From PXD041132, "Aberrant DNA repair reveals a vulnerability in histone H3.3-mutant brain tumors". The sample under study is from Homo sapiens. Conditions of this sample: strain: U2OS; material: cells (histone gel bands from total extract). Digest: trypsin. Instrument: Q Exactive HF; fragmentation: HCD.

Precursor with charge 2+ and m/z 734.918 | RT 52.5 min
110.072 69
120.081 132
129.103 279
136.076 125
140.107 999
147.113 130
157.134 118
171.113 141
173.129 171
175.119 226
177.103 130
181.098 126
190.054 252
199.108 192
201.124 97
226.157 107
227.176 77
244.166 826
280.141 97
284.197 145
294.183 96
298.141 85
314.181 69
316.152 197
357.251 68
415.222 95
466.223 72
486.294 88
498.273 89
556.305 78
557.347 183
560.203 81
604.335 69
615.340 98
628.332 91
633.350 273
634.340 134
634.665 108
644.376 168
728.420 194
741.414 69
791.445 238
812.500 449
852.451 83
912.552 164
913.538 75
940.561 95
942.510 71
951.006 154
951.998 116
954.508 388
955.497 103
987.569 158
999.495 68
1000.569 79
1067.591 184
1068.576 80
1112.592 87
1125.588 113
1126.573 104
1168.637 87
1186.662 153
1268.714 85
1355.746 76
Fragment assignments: y1 +K = 147.11 | y2 +P = 244.17 | y3 +I = 357.25 | y4 +E = 486.29 | y5 +E = 615.34 | y6 +L = 728.42 | y10 = 1268.71 | y11 +S = 1355.75 | b2 +IS = 201.12 | b6 = 741.41 | b9 +LEE = 1112.59 | y1-H2O = 129.10 | y2-H2O = 226.16 | b10-H2O(2+) = 604.34 | a2 = 173.13
Match: ISGDK(+56.03)K(+56.03)LEEIPK
Probability correct: 0.90
PTMs: propionylation on K5 and propionylation on K6
Formula: C66H113N15O22
Protein match: 26S proteasome non-ATPase regulatory subunit 12 (PSMD12, O00232)
Protein's organism: Homo sapiens
Observed mass: 1467.821 Da
Residues the ladder does not order: G3-K6